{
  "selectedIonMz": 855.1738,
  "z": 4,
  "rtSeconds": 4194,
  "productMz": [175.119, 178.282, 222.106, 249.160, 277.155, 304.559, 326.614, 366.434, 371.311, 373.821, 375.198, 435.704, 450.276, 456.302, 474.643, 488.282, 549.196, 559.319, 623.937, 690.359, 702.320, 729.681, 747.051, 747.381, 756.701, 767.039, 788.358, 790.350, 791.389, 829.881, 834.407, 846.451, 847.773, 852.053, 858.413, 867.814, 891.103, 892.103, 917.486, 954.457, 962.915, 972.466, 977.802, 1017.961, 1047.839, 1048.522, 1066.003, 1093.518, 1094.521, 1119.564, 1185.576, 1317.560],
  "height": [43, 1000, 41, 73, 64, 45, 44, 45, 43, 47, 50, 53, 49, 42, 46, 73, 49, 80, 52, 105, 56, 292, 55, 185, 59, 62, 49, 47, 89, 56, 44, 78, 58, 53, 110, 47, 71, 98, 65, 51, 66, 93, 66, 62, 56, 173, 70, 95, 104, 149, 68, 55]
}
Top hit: TPGHPEFGHTAGVDATTGPLGQGIAMAVGMAIAER [90%]
Mods: none
Theoretical neutral mass: 3416.6605 Da
Precursor mass error: +1.6 ppm
Bond coverage: 15 of 34
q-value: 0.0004
Protein: Transketolase (tkt, P45694)
Protein positions: 98-132
Measured neutral mass: 3416.666 Da
Residues the ladder does not order: T1-G3, H4-D14, A15-T16, T17-L20, G21-G23, A33-E34
Identified fragments: 175.12 y1; 375.20 y3; 488.28 y4; 559.32 y5; 690.36 y6; 747.38 y7; 846.45 y8; 917.49 y9; 1048.52 y10; 1119.56 y11; 791.39 y32⁴⁺; 702.32 b14²⁺; 788.36 b16²⁺; 972.47 b20²⁺; 1093.52 b23²⁺; 767.04 b24³⁺; 1185.58 b25²⁺; 834.41 b26³⁺; 891.10 b28³⁺; 829.88 b17-H2O²⁺

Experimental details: Organism: Bacillus subtilis subsp. subtilis str. 168. Sample details: strain: 168; material: cells, soluble proteome; treatment: in-cell crosslinking with DSSO; extract: crosslinked peptides enriched by cation exchange and size exclusion chromatography. The protein sample was treated with trypsin for digestion. Run on Orbitrap Fusion Lumos.